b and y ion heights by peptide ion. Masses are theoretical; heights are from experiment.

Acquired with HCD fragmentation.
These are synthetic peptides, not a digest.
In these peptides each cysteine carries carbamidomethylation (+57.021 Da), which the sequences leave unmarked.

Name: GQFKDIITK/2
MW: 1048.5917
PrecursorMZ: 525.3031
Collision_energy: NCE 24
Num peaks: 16
147.113 35 y1+
186.087 62 b2+
248.160 55 y2+
333.156 10 b3+
361.245 9 y3+
432.763 45 y7++
452.250 4 b8++
474.329 30 y4+
496.792 11 y8++
576.278 25 b5+
589.356 25 y5+
689.362 26 b6+
717.451 34 y6+
802.446 41 b7+
864.519 100 y7+
903.493 29 b8+

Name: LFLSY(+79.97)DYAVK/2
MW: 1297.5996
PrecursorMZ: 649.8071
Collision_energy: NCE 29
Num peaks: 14
147.113 5 y1+
246.181 4 y2+
261.160 62 b2+
317.218 5 y3+
374.244 4 b3+
463.189 3 y7++
480.282 9 y4+
519.731 36 y8++
593.265 9 y9++
595.309 4 y5+
838.338 14 y6+
925.370 82 y7+
1038.454 100 y8+
1185.523 13 y9+

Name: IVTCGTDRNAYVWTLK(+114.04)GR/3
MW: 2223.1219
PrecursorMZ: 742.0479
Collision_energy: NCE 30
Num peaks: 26
175.119 5 y1+
213.160 25 b2+
232.140 7 y2+
314.207 4 b3+
344.709 2 y5++
437.748 5 y6++
474.278 8 y3+
509.243 2 b9++
544.761 9 b10++
587.362 15 y4+
626.293 3 b11++
688.410 30 y5+
739.405 5 y11++
796.918 2 y12++
847.442 3 y13++
874.489 41 y6+
875.953 14 y14++
955.968 24 y15++
973.558 13 y7+
1006.492 100 y16++
1025.512 2 b17++
1056.026 15 y17++
1088.515 8 b10+
1136.621 3 y8+
1251.579 7 b11+
1350.647 7 b12+

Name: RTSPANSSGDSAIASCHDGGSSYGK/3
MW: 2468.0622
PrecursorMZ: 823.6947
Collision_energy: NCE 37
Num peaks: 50
147.113 26 y1+
204.134 76 y2+
221.624 2 b4++
257.143 2 b5++
258.156 5 b2+
314.164 4 b6++
345.188 26 b3+
357.680 11 b7++
367.198 27 y3+
401.196 3 b8++
454.199 15 y9++
487.220 8 b10++
513.278 25 b5+
530.736 25 b11++
534.214 9 y10++
566.255 8 b12++
577.730 12 y11++
598.283 10 y6+
613.249 18 y12++
622.797 3 b13++
627.321 45 b6+
655.305 54 y7+
669.791 4 y13++
701.831 1 b15++
714.353 27 b7+
748.825 2 y15++
770.332 42 y8+
801.385 18 b8+
850.376 2 b17++
858.406 14 b9+
907.390 38 y9+
907.890 12 b18++
936.400 8 b19++
964.911 8 b20++
973.433 69 b10+
1014.422 2 y21++
1051.943 4 b22++
1060.465 30 b11+
1067.421 15 y10+
1131.503 100 b12+
1154.453 39 y11+
1161.986 2 b24++
1225.490 50 y12+
1244.587 20 b13+
1315.624 15 b14+
1338.574 10 y13+
1402.656 7 b15+
1409.611 4 y14+
1496.643 2 y15+
1562.686 7 b16+

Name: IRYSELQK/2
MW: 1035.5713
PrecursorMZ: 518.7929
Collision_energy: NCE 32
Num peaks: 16
147.113 53 y1+
259.153 3 y4++
270.192 8 b2+
275.171 13 y2+
325.169 7 b5++
381.711 8 b6++
388.255 12 y3+
433.256 2 b3+
445.740 3 b7++
462.251 3 y7++
520.288 6 b4+
604.330 2 y5+
649.330 100 b5+
762.414 81 b6+
767.393 8 y6+
890.473 50 b7+

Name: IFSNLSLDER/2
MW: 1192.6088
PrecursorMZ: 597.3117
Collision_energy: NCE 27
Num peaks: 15
175.119 3 y1+
261.160 28 b2+
304.162 17 y2+
348.192 5 b3+
419.188 5 y3+
462.235 6 b4+
467.235 1 y8++
532.273 13 y4+
540.770 5 y9++
575.319 5 b5+
619.305 46 y5+
732.389 15 y6+
846.432 16 y7+
933.464 100 y8+
1080.532 18 y9+

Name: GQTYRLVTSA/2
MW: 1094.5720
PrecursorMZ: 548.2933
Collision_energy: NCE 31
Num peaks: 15
177.087 96 y2+
186.087 50 b2+
278.135 37 y3+
287.135 11 b3+
360.195 6 b6++
409.730 4 b7++
460.253 4 b8++
606.299 13 b5+
646.388 10 y6+
719.383 19 b6+
809.452 28 y7+
818.452 83 b7+
910.499 100 y8+
919.500 53 b8+
1006.532 4 b9+

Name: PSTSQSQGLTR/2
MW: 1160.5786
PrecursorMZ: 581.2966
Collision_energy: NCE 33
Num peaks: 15
175.119 20 y1+
185.092 55 b2+
276.167 14 y2+
286.140 14 b3+
373.172 8 b4+
389.251 6 y3+
446.272 27 y4+
489.254 6 y9++
501.230 5 b5+
574.331 22 y5+
661.363 74 y6+
789.421 44 y7+
876.453 81 y8+
977.501 83 y9+
1064.533 100 y10+

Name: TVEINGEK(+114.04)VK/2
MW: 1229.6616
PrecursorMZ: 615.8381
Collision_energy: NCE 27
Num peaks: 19
147.113 7 y1+
201.123 56 b2+
246.181 4 y2+
330.166 49 b3+
394.717 3 y6++
443.250 9 b4+
451.259 2 y7++
488.319 7 y3+
515.780 15 y8++
557.293 2 b5+
565.314 4 y9++
617.362 5 y4+
674.383 29 y5+
743.357 1 b7+
788.426 75 y6+
901.510 54 y7+
985.495 2 b8+
1030.553 100 y8+
1084.563 2 b9+

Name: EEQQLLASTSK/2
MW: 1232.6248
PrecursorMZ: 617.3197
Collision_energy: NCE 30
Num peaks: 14
147.113 27 y1+
234.145 21 y2+
259.092 13 b2+
335.193 17 y3+
387.151 4 b3+
422.225 48 y4+
493.262 100 y5+
515.210 9 b4+
606.346 98 y6+
628.294 6 b5+
719.430 75 y7+
741.378 4 b6+
847.488 40 y8+
975.547 21 y9+

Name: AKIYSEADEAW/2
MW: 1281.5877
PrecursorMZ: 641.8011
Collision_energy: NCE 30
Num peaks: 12
200.139 10 b2+
205.097 100 y1+
276.134 35 y2+
313.223 6 b3+
439.716 2 b8++
476.287 11 b4+
563.319 3 b5+
692.361 7 b6+
763.398 7 b7+
878.425 21 b8+
1007.468 22 b9+
1078.505 28 b10+

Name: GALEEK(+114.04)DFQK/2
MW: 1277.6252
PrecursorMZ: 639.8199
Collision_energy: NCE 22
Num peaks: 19
129.066 3 b2+
147.113 28 y1+
242.150 27 b3+
275.171 12 y2+
371.193 18 b4+
422.240 21 y3+
454.727 3 y6++
500.235 12 b5+
519.249 28 y7++
537.267 28 y4+
575.791 100 y8++
611.309 22 y9++
742.373 18 b6+
779.405 36 y5+
857.400 17 b7+
908.447 62 y6+
1004.468 19 b8+
1037.490 68 y7+
1132.527 38 b9+

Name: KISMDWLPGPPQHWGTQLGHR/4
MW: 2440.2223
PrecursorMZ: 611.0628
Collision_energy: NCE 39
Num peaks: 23
175.119 93 y1+
242.186 10 b2+
312.178 6 y2+
329.218 6 b3+
369.199 26 y3+
471.909 10 y12+++
482.283 15 y4+
523.267 7 y14+++
546.278 22 y9++
575.286 35 b5+
610.342 13 y5+
658.834 30 y11++
707.360 100 y12++
711.390 14 y6+
735.871 39 y13++
761.365 54 b6+
768.411 79 y7+
784.397 49 y14++
874.449 12 b7+
954.490 71 y8+
1091.549 40 y9+
1219.608 11 y10+
1316.661 38 y11+

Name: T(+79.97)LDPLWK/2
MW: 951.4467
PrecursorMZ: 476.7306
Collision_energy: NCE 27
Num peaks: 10
147.113 7 y1+
272.168 8 y4++
295.105 2 b2+
329.682 1 y5++
333.192 16 y2+
386.224 17 y6++
446.276 4 y3+
543.329 100 y4+
658.356 75 y5+
771.440 54 y6+